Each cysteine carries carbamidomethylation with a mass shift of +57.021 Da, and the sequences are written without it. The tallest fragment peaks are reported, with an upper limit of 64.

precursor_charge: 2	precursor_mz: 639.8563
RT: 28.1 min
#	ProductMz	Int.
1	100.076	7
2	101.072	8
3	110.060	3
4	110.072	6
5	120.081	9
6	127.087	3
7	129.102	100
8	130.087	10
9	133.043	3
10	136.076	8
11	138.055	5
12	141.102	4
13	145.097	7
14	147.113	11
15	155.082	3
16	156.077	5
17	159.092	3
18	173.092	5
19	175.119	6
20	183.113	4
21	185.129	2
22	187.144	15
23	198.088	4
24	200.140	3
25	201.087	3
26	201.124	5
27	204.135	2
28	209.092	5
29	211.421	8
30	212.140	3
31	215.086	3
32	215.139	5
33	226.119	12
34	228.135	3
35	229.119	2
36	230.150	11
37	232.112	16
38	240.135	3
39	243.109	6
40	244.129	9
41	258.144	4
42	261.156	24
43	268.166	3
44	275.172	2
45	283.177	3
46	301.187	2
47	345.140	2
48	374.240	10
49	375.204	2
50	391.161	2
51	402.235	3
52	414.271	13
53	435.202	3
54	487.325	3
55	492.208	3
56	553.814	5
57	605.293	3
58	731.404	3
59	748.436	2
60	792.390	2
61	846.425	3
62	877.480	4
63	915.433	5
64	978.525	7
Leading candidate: ATKTENFLLNK
Reliability: firm, 99%
Modified residues: none
Mass error: +0.1 ppm
Intensity explained: 53%
Bond coverage: 8 of 10
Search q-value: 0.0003
Measured neutral mass: 1277.698 Da
Fragment annotation: 120.081 = immonium F, 129.102 = y1-H2O, 130.087 = y1-NH3, 145.097 = a2, 147.113 = y1, 155.082 = b2-H2O, 173.092 = b2, 244.129 = y2-NH3, 261.156 = y2, 283.177 = b3-H2O, 301.187 = b3, 345.140 = int. TEN, 374.240 = y3, 375.204 = int. NFL, 391.161 = int. ENF, 402.235 = b4, 487.325 = y4, 492.208 = int. TENF, 553.814 = y9^2+, 731.404 = y6-NH3, 748.436 = y6, 792.390 = b7, 877.480 = y7, 978.525 = y8

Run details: The sample was prepared from Macrostomum lignano. The protease used was trypsin. Spectra were recorded on Q Exactive using HCD fragmentation.